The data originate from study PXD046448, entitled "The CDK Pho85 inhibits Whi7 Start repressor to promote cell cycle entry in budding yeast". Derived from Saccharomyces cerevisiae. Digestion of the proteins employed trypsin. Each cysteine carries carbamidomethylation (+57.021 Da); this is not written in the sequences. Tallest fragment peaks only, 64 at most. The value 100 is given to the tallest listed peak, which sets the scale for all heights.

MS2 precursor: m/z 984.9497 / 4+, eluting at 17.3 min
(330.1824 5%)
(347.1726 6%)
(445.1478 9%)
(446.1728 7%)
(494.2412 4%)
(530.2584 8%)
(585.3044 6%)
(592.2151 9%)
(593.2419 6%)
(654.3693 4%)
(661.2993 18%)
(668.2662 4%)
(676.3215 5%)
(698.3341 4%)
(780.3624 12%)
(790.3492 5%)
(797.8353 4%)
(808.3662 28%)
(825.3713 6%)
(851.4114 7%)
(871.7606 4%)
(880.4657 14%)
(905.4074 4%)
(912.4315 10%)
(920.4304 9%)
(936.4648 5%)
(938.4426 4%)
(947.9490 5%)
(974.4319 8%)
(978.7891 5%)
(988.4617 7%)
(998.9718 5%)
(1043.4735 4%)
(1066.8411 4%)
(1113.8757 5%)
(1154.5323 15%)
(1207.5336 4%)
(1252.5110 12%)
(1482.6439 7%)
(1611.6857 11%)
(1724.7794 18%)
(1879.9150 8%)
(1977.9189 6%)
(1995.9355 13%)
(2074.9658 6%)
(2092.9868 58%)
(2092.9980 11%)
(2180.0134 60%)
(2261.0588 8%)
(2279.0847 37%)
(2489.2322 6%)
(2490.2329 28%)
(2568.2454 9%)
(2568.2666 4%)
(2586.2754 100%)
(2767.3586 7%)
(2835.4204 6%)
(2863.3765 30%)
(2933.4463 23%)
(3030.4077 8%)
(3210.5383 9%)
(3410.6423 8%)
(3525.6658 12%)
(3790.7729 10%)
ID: SKNAEMFPS[Phospho]PT[Phospho]PPLVSPTAVIEEENDDSVREFSR picked at isotope +1
Probability correct: 98%
Other contenders: none in contention
Calculated mass: 3934.7373 Da
Bond coverage: 16 of 33
From protein: Protein SRL3 (SRL3, P36167)
Protein positions: 90-123
Taxon: Saccharomyces cerevisiae
Precursor neutral mass: 3935.770 Da (M+1 peak)
Marked peaks: 330.18 b3; 446.17 internal-NAEM; 530.26 b5; 661.30 b6; 698.33 y18^3; 780.36 b14-H3PO4^2; 790.35 b7-H2O; 797.84 y13-NH3^2; 808.37 b7; 880.47 y7; 912.43 y15^2; 947.95 y16^2; 974.43 b9-H3PO4; 1043.47 y27^3; 1154.53 b21-NH3^2; 1207.53 y10-NH3; 1252.51 b11-H3PO4; 1482.64 y12; 1611.69 y13; 1724.78 y14; 1977.92 y17-H2O; 1995.94 y17; 2074.97 y18-H2O; 2092.99 y18; 2180.01 y19; 2261.06 y20-H2O; 2279.08 y20; 2489.23 y22; 2490.23 y22 13C; 2568.27 y23-H2O; 2586.28 y23; 3030.41 y27-H3PO4